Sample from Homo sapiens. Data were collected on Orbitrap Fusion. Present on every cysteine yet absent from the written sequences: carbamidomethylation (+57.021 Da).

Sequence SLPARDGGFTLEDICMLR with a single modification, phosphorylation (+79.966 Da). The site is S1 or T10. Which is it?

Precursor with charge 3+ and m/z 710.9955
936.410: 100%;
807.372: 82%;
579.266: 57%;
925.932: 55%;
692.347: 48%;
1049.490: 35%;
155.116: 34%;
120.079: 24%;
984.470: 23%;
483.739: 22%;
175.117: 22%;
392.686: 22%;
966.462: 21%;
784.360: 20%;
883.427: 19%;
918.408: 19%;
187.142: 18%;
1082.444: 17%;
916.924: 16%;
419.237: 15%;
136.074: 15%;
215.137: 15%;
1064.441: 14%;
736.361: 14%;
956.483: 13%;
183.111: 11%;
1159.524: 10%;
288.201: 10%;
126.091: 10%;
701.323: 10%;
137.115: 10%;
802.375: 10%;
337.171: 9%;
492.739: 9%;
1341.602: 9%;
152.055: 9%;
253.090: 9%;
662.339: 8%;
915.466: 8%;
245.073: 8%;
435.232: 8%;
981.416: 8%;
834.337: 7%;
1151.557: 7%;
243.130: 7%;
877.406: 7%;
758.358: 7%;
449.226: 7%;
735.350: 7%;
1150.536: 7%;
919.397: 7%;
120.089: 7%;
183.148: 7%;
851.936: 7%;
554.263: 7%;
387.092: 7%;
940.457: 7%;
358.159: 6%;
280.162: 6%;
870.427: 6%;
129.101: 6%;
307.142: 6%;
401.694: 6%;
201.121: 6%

Agreement with b8 at 834.337, y16^2 at 925.932 and b9 at 981.416 is found for S1 but not for T10. So it is S1: S[Phospho]LPARDGGFTLEDICMLR.

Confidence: high
What each peak is: 120.08 F immonium, 175.12 y1, 183.11 b2-H3PO4, 187.14 internal-TL-CO, 215.14 internal-TL, 243.13 internal-LE, 245.07 internal-ED, 253.09 a2, 280.16 b3-H3PO4, 288.20 y2, 358.16 internal-LED, 419.24 y3, 492.74 b10-H3PO4^2, 554.26 internal-PARDGG, 579.27 y4, 692.35 y5, 736.36 b8-H3PO4, 807.37 y6, 834.34 b8, 877.41 y15^2, 883.43 b9-H3PO4, 916.92 y16-H2O^2, 918.41 y7-H2O, 919.40 y7-NH3, 925.93 y16^2, 936.41 y7, 981.42 b9, 984.47 b10-H3PO4, 1049.49 y8, 1064.44 b10-H2O, 1082.44 b10, 1150.54 y9, 1151.56 y9 13C, 1341.60 b13-H3PO4